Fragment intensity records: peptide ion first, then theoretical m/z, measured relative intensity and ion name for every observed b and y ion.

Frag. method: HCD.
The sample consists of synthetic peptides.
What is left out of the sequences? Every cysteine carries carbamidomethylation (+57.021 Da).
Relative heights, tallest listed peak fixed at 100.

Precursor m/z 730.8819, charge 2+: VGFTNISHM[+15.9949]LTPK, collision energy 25
BEGIN PEAKS
147.113 / 21 "y1"
244.166 / 100 "y2"
304.166 / 7 "b3"
345.213 / 19 "y3"
405.213 / 11 "b4"
579.303 / 22 "y10^2+"
605.333 / 9 "y5"
632.340 / 14 "b6"
652.837 / 28 "y11^2+"
681.348 / 33 "y12^2+"
742.392 / 18 "y6"
829.424 / 49 "y7"
856.431 / 10 "b8"
942.508 / 9 "y8"
1056.551 / 13 "y9"
1116.551 / 11 "b10"
1157.598 / 9 "y10"
1217.598 / 43 "b11"
END PEAKS

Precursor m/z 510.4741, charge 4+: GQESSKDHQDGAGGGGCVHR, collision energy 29
BEGIN PEAKS
156.593 / 17 "y2^2+"
175.119 / 30 "y1"
186.087 / 100 "b2"
206.127 / 11 "y3^2+"
286.142 / 12 "y4^2+"
312.178 / 65 "y2"
314.653 / 16 "y5^2+"
315.130 / 15 "b3"
343.164 / 23 "y6^2+"
371.674 / 33 "y7^2+"
400.185 / 53 "y8^2+"
411.246 / 37 "y3"
435.704 / 19 "y9^2+"
436.527 / 12 "y13^3+"
464.214 / 43 "y10^2+"
474.869 / 14 "y14^3+"
517.567 / 12 "y15^3+"
521.728 / 19 "y11^2+"
546.578 / 33 "y16^3+"
556.734 / 13 "b10^2+"
571.277 / 19 "y4"
575.589 / 74 "y17^3+"
585.757 / 22 "y12^2+"
618.603 / 83 "y18^3+"
628.298 / 26 "y5"
677.785 / 15 "b14^2+"
685.320 / 26 "y6"
711.800 / 17 "y14^2+"
734.806 / 16 "b16^2+"
742.341 / 34 "y7"
799.363 / 64 "y8"
869.375 / 12 "b8"
870.400 / 12 "y9"
1042.448 / 11 "y11"
END PEAKS

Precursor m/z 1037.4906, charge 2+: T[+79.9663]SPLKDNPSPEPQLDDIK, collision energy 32
BEGIN PEAKS
147.113 / 18 "y1"
260.197 / 55 "y2"
375.224 / 22 "y3"
490.251 / 22 "y4"
603.335 / 17 "y5"
798.399 / 17 "y14^2+"
828.446 / 96 "y7"
903.468 / 48 "y16^2+"
946.984 / 30 "y17^2+"
957.489 / 10 "y8"
1054.542 / 55 "y9"
1141.573 / 19 "y10"
1238.626 / 100 "y11"
1352.669 / 33 "y12"
1467.696 / 25 "y13"
1595.791 / 16 "y14"
1708.875 / 13 "y15"
END PEAKS

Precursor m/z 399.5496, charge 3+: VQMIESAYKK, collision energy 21
BEGIN PEAKS
147.113 / 4 "y1"
228.134 / 27 "b2"
275.208 / 2 "y2"
298.674 / 8 "y5^2+"
359.175 / 6 "b3"
363.195 / 3 "y6^2+"
419.737 / 12 "y7^2+"
438.271 / 6 "y3"
472.259 / 4 "b4"
485.257 / 100 "y8^2+"
509.308 / 5 "y4"
549.287 / 33 "y9^2+"
596.340 / 16 "y5"
601.301 / 2 "b5"
725.383 / 25 "y6"
838.467 / 8 "y7"
END PEAKS

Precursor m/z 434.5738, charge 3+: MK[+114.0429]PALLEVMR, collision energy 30
BEGIN PEAKS
175.119 / 28 "y1"
203.118 / 4 "y3^2+"
306.159 / 20 "y2"
374.186 / 11 "b2"
405.228 / 48 "y3"
464.768 / 3 "y8^2+"
534.270 / 100 "y4"
542.276 / 20 "b4"
647.354 / 36 "y5"
655.360 / 50 "b5"
760.439 / 4 "y6"
768.444 / 6 "b6"
END PEAKS

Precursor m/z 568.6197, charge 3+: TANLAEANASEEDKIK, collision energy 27
BEGIN PEAKS
147.113 / 5 "y1"
173.092 / 40 "b2"
260.197 / 2 "y2"
287.135 / 19 "b3"
388.292 / 3 "y3"
400.219 / 5 "b4"
424.722 / 3 "y7^2+"
460.240 / 2 "y8^2+"
471.256 / 2 "b5"
503.319 / 3 "y4"
517.262 / 4 "y9^2+"
552.780 / 12 "y10^2+"
600.299 / 1 "b6"
617.302 / 19 "y11^2+"
632.361 / 4 "y5"
652.820 / 78 "y12^2+"
671.336 / 1 "b7"
709.362 / 32 "y13^2+"
761.404 / 6 "y6"
766.384 / 100 "y14^2+"
785.379 / 2 "b8"
801.902 / 14 "y15^2+"
848.436 / 15 "y7"
919.473 / 7 "y8"
1033.516 / 8 "y9"
1104.553 / 8 "y10"
1233.596 / 6 "y11"
1304.633 / 6 "y12"
END PEAKS

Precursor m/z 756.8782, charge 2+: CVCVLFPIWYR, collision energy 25
BEGIN PEAKS
175.119 / 3 "y1"
260.106 / 52 "b2"
338.182 / 7 "y2"
420.137 / 52 "b3"
519.205 / 38 "b4"
524.262 / 10 "y3"
627.329 / 9 "y9^2+"
632.289 / 25 "b5"
637.346 / 2 "y4"
734.398 / 98 "y5"
779.358 / 15 "b6"
881.467 / 100 "y6"
989.495 / 3 "b8"
994.551 / 93 "y7"
1093.619 / 40 "y8"
1253.650 / 88 "y9"
END PEAKS

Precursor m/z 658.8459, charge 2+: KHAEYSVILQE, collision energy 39
BEGIN PEAKS
148.060 / 34 "y1"
266.161 / 48 "b2"
276.119 / 38 "y2"
337.198 / 18 "b3"
358.672 / 6 "b6^2+"
389.203 / 6 "y3"
408.206 / 10 "b7^2+"
466.241 / 18 "b4"
629.304 / 20 "b5"
716.336 / 36 "b6"
815.405 / 100 "b7"
928.489 / 52 "b8"
1041.573 / 8 "b9"
END PEAKS

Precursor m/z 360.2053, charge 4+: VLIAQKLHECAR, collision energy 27
BEGIN PEAKS
175.119 / 5 "y1"
213.160 / 3 "b2"
246.156 / 2 "y2"
336.648 / 7 "y5^2+"
371.526 / 5 "y9^3+"
393.190 / 4 "y6^2+"
406.187 / 6 "y3"
409.221 / 10 "y10^3+"
446.915 / 4 "y11^3+"
457.237 / 18 "y7^2+"
521.267 / 9 "y8^2+"
535.229 / 13 "y4"
556.785 / 100 "y9^2+"
613.327 / 18 "y10^2+"
672.288 / 23 "y5"
785.372 / 16 "y6"
913.467 / 7 "y7"
END PEAKS

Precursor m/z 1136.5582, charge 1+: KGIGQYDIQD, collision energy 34
BEGIN PEAKS
186.124 / 6 "b2"
262.103 / 37 "y2"
299.208 / 45 "b3"
356.229 / 14 "b4"
375.187 / 16 "y3"
484.288 / 62 "b5"
647.351 / 52 "b6"
762.378 / 100 "b7"
875.462 / 35 "b8"
END PEAKS

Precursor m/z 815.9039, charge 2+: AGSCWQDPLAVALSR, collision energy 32
BEGIN PEAKS
129.066 / 2 "b2"
175.119 / 5 "y1"
216.098 / 3 "b3"
262.151 / 10 "y2"
375.235 / 8 "y3"
376.129 / 7 "b4"
446.272 / 27 "y4"
545.341 / 14 "y5"
562.208 / 6 "b5"
616.378 / 11 "y6"
690.266 / 3 "b6"
729.462 / 3 "y7"
805.293 / 6 "b7"
826.515 / 100 "y8"
941.541 / 44 "y9"
1015.430 / 2 "b9"
1069.600 / 35 "y10"
1086.467 / 2 "b10"
1185.536 / 2 "b11"
1255.679 / 20 "y11"
END PEAKS

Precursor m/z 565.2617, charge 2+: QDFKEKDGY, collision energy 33
BEGIN PEAKS
182.081 / 84 "y1"
239.103 / 51 "y2"
244.093 / 40 "b2"
354.130 / 15 "y3"
370.185 / 24 "y6^2+"
391.161 / 12 "b3"
443.719 / 83 "y7^2+"
474.725 / 44 "b8^2+"
482.225 / 74 "y4"
501.232 / 32 "y8^2+"
611.267 / 100 "y5"
739.362 / 73 "y6"
886.430 / 68 "y7"
948.442 / 6 "b8"
1001.457 / 21 "y8"
END PEAKS

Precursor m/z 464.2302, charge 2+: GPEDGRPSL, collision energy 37
BEGIN PEAKS
132.102 / 4 "y1"
155.081 / 55 "b2"
219.134 / 5 "y2"
284.124 / 5 "b3"
316.187 / 35 "y3"
399.151 / 2 "b4"
435.719 / 13 "y8^2+"
472.288 / 4 "y4"
529.309 / 94 "y5"
612.274 / 4 "b6"
644.336 / 88 "y6"
773.379 / 100 "y7"
870.432 / 1 "y8"
END PEAKS

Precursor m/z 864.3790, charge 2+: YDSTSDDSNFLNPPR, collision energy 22
BEGIN PEAKS
175.119 / 2 "y1"
272.172 / 4 "y2"
279.098 / 6 "b2"
366.130 / 4 "b3"
369.224 / 100 "y3"
467.177 / 2 "b4"
483.267 / 19 "y4"
554.209 / 1 "b5"
596.352 / 9 "y5"
669.236 / 3 "b6"
681.818 / 2 "y12^2+"
725.334 / 6 "y13^2+"
743.420 / 6 "y6"
784.263 / 4 "b7"
857.463 / 5 "y7"
871.295 / 1 "b8"
944.495 / 7 "y8"
985.338 / 2 "b9"
1059.522 / 7 "y9"
1132.406 / 4 "b10"
1174.549 / 9 "y10"
1245.491 / 5 "b11"
1261.581 / 13 "y11"
1359.534 / 26 "b12"
1362.628 / 5 "y12"
1449.661 / 4 "y13"
1456.586 / 1 "b13"
END PEAKS